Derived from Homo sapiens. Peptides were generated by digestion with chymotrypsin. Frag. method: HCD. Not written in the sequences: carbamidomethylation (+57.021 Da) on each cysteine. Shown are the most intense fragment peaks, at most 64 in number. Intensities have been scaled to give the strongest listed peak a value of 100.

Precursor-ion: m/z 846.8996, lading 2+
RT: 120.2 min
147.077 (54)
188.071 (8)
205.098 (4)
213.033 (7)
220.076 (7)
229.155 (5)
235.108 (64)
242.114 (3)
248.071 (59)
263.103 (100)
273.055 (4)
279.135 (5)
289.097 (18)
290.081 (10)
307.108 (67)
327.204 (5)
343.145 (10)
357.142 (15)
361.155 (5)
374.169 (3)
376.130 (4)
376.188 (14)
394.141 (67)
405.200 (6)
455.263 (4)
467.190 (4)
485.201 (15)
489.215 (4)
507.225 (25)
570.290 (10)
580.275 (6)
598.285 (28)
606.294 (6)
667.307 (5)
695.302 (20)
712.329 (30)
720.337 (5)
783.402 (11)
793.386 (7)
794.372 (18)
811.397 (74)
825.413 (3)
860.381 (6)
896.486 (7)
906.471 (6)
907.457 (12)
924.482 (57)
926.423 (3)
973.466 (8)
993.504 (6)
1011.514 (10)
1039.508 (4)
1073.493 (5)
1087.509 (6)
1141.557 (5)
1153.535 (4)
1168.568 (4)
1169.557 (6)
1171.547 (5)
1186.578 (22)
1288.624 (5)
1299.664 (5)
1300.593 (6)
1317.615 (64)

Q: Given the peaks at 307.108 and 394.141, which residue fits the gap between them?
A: The step is 87.033; serine (S) has residue mass 87.032 and matches it.

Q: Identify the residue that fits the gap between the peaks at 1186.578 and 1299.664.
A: Spacing 113.086 -> leucine or isoleucine (L/I), residue mass 113.084.

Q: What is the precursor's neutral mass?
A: 1691.785 Da. Working: subtract the proton mass 1.00728 from the m/z, then multiply by 2.

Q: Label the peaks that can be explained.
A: y1 +Q at 147.08 | y2 +C at 307.11 | y3 +S at 394.14 | y4 +I at 507.23 | y5 +V at 606.29 | y6 +N at 720.34 | y12 at 1317.62 | b2 +DF at 263.10 | b3 +I at 376.19 | b8 at 860.38 | b9 +L at 973.47 | b10 +N at 1087.51 | b11 +V at 1186.58 | b12 +I at 1299.66 | y2-H2O at 289.10 | y2-NH3 at 290.08 | y3-H2O at 376.13 | y4-H2O at 489.22 | y12-NH3 at 1300.59 | b11-H2O at 1168.57 | b11-NH3 at 1169.56 | a2 at 235.11 | internal-SC-CO at 220.08 | internal-PGS at 242.11 | internal-SC at 248.07 | internal-LNV at 327.20 | internal-ISC-H2O at 343.15 | internal-PGSD at 357.14 | internal-ISC at 361.16 | internal-QLNV at 455.26 | internal-PGSDQ at 485.20 | internal-PGSDQL at 598.29

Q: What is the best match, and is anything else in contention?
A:
1) DFIPGSDQLNVISCQ (confidence 99%)

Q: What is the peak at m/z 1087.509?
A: For m/z 1087.509, the assignment is b10: the first 10 residues (DFIPGSDQLN), charge 1+.

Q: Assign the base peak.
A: m/z 263.103: b2, the first 2 residues (DF), charge 1+.

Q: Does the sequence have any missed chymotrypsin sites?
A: n = 2; after F2 and L9.

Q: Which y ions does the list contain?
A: y1, y2, y3, y4, y5, y6 and y12.